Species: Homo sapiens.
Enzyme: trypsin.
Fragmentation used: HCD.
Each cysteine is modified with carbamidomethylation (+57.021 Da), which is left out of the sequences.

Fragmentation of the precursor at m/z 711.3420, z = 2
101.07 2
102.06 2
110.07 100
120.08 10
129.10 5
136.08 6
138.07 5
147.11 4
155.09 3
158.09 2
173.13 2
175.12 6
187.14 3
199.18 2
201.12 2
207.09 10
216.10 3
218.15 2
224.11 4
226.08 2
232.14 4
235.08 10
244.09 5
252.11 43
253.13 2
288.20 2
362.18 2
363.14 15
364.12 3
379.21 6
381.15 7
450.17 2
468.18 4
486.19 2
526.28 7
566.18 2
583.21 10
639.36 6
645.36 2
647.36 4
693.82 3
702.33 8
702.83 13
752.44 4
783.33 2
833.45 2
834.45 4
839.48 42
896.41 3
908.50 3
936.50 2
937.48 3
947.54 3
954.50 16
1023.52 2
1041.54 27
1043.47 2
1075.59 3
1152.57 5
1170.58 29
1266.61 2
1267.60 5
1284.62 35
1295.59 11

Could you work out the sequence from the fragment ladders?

The precursor has m/z 711.3420 and charge 2+, which gives a neutral mass of 1420.669 Da.

y ladder (C-terminus first), start = water + proton (19.018):
y1 175.12: +156.10 = R
y2 232.14: +57.02 = G
y3 379.21: +147.07 = F
y4 526.28: +147.07 = F
y5 639.36: +113.08 = L/I
y6 752.44: +113.08 = L/I
y7 839.48: +87.04 = S
y8 954.50: +115.02 = maybe D
y9 1041.54: +87.04 = S
y10 1170.58: +129.04 = E
y11 1284.62: +114.04 = N
What remains between the final y ion and the whole peptide (MH+)? 137.06 = H

b fragments, read from the N-terminus, starting with one proton (1.007):
b2 252.11: +251.10 = maybe H + N; order not shown
b3 381.15: +129.04 = E
b4 468.18: +87.03 = S
b5 583.21: +115.03 = maybe D
b7 783.33: +200.12 = maybe L/I + S, or T + V; order not shown
b8 896.41: +113.08 = L/I
b9 1043.47: +147.06 = F
Final b -> MH+ less water: 360.20 = a stretch that the mass alone does not identify

Combined: HNES[gap 115.03]SLLFFGR. These steps give only the mass of each gap. L = Leu or Ile.

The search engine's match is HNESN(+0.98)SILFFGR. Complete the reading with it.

N(+0.98) accounts for the 115.03 gap (calc. 115.027).
Whole peptide: calculated 1420.674 Da, measured 1420.669.

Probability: 0.99
Matched peaks: 102.06: immonium E; 110.07: immonium H; 120.08: immonium F; 158.09: y1-NH3; 173.13: internal SI-CO; 175.12: y1; 201.12: internal SI; 216.10: internal NE-CO; 224.11: a2; 226.08: internal NE-H2O; 232.14: y2; 235.08: b2-NH3; 244.09: internal NE; 252.11: b2; 362.18: y3-NH3; 363.14: b3-H2O; 364.12: b3-NH3; 379.21: y3; 381.15: b3; 450.17: b4-H2O; 468.18: b4; 526.28: y4; 566.18: b5-NH3; 583.21: b5; 639.36: y5; 702.33: p-H2O++; 702.83: p-NH3++; 752.44: y6; 783.33: b7; 839.48: y7; 896.41: b8; 936.50: y8-H2O; 937.48: y8-NH3; 954.50: y8; 1023.52: y9-H2O; 1041.54: y9; 1043.47: b9; 1152.57: y10-H2O; 1170.58: y10; 1266.61: y11-H2O; 1267.60: y11-NH3; 1284.62: y11